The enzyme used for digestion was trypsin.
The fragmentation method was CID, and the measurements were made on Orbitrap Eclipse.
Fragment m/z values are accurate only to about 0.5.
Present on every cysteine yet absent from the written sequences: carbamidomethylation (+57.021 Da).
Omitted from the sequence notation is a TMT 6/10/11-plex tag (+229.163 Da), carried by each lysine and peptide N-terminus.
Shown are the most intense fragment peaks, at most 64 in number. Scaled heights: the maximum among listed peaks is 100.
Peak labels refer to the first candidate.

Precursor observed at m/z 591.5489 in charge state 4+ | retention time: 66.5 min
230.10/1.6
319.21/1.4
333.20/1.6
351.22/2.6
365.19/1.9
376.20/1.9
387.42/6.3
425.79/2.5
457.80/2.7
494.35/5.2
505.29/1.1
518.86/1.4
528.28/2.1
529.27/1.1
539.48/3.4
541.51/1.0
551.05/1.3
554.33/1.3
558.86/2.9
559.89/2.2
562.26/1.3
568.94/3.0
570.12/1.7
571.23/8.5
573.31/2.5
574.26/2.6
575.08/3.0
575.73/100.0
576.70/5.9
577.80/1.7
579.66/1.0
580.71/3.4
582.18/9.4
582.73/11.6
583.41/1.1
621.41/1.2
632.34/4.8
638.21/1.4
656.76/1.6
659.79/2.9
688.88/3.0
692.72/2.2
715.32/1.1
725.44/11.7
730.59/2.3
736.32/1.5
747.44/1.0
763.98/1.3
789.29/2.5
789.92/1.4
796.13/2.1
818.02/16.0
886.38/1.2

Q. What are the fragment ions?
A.
  494.35 y8++
  558.86 y9++
  632.34 y10++
  725.44 y11++
  818.02 y13++
  457.80 b6++
  688.88 b9++
  796.13 b11++
  574.26 b3-H2O

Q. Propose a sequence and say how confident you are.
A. M(+15.99)QSHGQWFEVDRTEVIR
Match probability: 0.99
Runners-up: none close

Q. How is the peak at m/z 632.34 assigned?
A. The peak at m/z 632.34 belongs to y10++, i.e. the last 10 residues (FEVDRTEVIR), charge 2+.

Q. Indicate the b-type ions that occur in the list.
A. b6, b9 and b11.

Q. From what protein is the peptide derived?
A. Copine-4 (Cpne4, Q8BLR2), residues 52 to 68.